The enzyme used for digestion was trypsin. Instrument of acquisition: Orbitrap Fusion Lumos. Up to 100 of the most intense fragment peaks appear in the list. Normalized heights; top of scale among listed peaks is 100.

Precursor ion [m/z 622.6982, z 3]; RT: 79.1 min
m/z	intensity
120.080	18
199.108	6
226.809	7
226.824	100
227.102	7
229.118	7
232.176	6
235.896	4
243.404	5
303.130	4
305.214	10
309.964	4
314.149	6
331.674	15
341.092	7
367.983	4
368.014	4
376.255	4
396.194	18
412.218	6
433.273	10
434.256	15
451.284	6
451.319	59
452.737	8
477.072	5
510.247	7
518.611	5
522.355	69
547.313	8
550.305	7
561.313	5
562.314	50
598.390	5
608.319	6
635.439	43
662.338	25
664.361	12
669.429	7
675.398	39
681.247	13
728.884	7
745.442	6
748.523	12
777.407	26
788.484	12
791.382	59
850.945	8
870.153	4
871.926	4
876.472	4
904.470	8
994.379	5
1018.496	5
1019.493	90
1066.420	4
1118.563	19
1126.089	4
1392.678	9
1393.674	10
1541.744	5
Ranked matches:
1. [+304.2071]-QNDQ[+0.9840]IDVLLAK[+304.2071] (very high)
Mods: a TMTpro tag on the N-terminus, deamidation on Q4 and a TMTpro tag on K11
Formula: C70[13C]14H142N16[15N]4O26
Monoisotopic mass: 1865.0755 Da
Matched intensity: 45%
Bonds covered: 10 of 10
Precursor neutral mass: 1865.073 Da
Annotated peaks: 451.319 [y1], 522.355 [y2], 635.439 [y3], 748.523 [y4], 433.273 [b1], 547.313 [b2], 662.338 [b3], 791.382 [b4], 904.470 [b5], 1019.493 [b6], 1118.563 [b7], 876.472 [a5], 229.118 [internal-ID], 305.214 [whole tag]